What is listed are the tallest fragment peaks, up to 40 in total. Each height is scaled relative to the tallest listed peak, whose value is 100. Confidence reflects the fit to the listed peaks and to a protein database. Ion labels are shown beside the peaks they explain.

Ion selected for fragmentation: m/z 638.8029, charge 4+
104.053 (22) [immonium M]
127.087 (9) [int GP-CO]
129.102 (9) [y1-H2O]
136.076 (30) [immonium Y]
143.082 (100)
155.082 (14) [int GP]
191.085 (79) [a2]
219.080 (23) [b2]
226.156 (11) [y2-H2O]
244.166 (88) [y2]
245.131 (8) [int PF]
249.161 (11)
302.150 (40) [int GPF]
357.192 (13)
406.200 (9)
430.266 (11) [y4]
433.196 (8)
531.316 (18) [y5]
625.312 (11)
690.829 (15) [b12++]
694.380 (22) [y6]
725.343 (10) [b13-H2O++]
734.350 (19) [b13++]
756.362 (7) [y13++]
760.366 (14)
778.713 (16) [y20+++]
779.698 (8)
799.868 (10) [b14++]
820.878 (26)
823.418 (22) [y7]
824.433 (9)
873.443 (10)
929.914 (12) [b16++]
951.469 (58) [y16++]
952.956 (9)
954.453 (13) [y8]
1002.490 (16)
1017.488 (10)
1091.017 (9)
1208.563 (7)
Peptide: SMGPFMPHRLPESMMEYTSVPK
Est. probability: 0.99
Close rivals: none close
Modifications: none; Formula: C112H174N28O32S4; Calculated monoisotopic mass: 2551.1732 Da; Protein's organism: Methanococcus maripaludis

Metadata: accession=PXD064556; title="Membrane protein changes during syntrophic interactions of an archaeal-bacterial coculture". The study's record names Nitratidesulfovibrio vulgaris str. Hildenborough and Methanococcus maripaludis S2. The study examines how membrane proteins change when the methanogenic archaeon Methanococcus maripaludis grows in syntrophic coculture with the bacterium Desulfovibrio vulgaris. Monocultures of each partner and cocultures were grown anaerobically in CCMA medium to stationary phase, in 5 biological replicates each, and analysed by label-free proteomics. Sample details: treatment: monoculture; material: whole cells; medium: CCMA medium, anaerobic, 37 °C; time: stationary phase. Proteolytic enzyme: trypsin. Mass spectrometer: Orbitrap Exploris 480. Fragmentation method: HCD.